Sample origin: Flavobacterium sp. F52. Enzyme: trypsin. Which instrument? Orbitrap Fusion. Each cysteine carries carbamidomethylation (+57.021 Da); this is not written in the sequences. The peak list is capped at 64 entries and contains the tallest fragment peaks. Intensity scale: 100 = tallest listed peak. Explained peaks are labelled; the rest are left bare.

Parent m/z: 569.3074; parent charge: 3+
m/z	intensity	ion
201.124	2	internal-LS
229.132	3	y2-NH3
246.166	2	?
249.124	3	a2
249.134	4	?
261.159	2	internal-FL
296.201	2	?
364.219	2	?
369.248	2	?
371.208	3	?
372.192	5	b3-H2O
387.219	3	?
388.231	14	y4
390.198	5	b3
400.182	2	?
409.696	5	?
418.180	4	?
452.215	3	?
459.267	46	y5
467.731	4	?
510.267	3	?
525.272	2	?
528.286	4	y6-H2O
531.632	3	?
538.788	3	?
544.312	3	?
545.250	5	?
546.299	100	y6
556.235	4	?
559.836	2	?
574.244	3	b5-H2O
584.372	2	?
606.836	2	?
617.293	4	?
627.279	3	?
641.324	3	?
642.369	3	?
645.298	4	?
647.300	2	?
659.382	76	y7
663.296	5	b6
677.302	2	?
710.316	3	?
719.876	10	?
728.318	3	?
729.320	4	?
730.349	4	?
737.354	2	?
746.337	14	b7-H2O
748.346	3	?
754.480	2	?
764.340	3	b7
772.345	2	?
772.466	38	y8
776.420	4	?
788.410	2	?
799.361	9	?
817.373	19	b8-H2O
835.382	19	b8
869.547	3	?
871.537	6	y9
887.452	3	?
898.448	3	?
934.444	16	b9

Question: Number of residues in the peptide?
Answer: 17 amino acid residues.

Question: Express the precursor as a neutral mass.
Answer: 1704.900 Da [(m/z − 1.00728) × 3].

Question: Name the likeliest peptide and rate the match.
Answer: EFLDSATAVILSAAAAR
Reliability: secure
Lower-ranked matches: nothing close

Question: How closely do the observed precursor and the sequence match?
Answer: Taking 569.3088 as the calculated m/z, the error equals -2.5 ppm.